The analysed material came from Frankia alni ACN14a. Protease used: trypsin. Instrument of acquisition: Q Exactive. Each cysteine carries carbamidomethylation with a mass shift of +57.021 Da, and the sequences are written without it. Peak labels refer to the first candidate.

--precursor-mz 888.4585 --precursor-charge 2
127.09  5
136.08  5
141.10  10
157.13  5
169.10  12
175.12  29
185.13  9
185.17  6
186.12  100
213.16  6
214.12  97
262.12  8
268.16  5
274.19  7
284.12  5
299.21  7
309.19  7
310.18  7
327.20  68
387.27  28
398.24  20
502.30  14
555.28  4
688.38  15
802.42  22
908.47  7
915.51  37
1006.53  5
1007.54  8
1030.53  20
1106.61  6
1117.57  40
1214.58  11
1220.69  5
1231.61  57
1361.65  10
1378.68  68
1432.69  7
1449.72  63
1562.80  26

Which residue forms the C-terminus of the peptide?
The residue is arginine (R).

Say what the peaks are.
157.13,LA-CO internal
175.12,y1
185.13,LA internal
185.17,VL-CO internal
186.12,a2
213.16,VL internal
214.12,b2
262.12,FN internal
274.19,y2
299.21,a3
309.19,b3-H2O
310.18,b3-NH3
327.20,b3
387.27,y3
398.24,b4
502.30,y4
688.38,y5
802.42,y6
915.51,y7
1030.53,y8
1117.57,y9
1214.58,y10-NH3
1231.61,y10
1361.65,y11-NH3
1378.68,y11
1432.69,y12-NH3
1449.72,y12
1562.80,y13

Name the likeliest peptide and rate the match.
NVLAFNSDLNWDLVR, almost certain, 99%